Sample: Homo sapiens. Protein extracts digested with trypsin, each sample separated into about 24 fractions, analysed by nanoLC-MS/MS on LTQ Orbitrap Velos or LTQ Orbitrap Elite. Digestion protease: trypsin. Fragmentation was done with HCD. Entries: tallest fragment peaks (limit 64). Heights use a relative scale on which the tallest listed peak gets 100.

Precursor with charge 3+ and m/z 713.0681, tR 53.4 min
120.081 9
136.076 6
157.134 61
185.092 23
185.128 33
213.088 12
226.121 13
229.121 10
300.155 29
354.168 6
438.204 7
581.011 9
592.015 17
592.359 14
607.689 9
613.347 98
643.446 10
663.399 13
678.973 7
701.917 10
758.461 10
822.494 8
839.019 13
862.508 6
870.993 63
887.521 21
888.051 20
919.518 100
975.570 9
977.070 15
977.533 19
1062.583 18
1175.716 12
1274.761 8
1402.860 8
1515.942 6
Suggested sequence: ALDPPQLQVISNAM[+15.9949]NLLRK
Probability correct: 60%
Not ruled out: none
Measured neutral mass: 2136.182 Da
Fragment annotation: 870.993 [y15++], 919.518 [y16++], 613.347 [y16+++], 185.128 [b2], 300.155 [b3], 887.521 [y16-CH4SO++], 157.134 [a2], 185.092 [int DP-CO], 213.088 [int DP], 226.121 [int PQ]